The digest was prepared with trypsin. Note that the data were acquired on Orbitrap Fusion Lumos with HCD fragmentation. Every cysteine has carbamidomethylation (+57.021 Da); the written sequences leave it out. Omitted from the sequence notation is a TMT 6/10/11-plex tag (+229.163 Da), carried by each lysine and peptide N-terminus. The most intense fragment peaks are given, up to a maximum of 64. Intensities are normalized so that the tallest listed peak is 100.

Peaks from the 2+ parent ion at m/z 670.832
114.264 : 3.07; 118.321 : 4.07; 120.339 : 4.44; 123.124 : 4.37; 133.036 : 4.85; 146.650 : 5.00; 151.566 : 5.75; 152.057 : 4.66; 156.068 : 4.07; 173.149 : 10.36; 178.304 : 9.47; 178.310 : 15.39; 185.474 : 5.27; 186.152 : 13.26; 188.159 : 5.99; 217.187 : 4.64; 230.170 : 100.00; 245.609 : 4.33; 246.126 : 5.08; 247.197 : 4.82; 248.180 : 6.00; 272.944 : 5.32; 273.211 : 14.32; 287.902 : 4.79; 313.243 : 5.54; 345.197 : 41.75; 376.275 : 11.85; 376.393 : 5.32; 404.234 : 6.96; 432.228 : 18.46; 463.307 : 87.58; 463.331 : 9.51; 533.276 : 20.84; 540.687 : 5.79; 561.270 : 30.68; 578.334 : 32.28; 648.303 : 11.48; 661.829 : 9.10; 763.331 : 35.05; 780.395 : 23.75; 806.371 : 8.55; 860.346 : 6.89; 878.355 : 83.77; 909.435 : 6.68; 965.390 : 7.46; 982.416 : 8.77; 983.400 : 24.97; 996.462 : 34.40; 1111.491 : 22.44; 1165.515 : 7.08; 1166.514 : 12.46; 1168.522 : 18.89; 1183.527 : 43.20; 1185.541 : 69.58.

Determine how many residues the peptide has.
It has 8 residues.

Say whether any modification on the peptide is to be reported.
No reportable modification.

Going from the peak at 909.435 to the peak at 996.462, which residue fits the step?
Measured gap 87.027 versus residue mass 87.032: a match to serine (S).

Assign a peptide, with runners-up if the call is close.
DSESDDSK
Conf.: 99%
Alternatives: none found

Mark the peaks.
376.275 is y1+ | 463.307 is y2+ | 578.334 is y3+ | 780.395 is y5+ | 909.435 is y6+ | 996.462 is y7+ | 345.197 is b1+ | 432.228 is b2+ | 561.270 is b3+ | 648.303 is b4+ | 763.331 is b5+ | 878.355 is b6+ | 965.390 is b7+ | 860.346 is b6-H2O+ | 404.234 is a2+ | 533.276 is a3+ | 661.829 is parent-H2O++ | 230.170 is tag ion

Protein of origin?
Chromobox protein homolog 3 (Cbx3, P23198), residues 96 to 103.

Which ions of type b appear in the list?
b1, b2, b3, b4, b5, b6 and b7.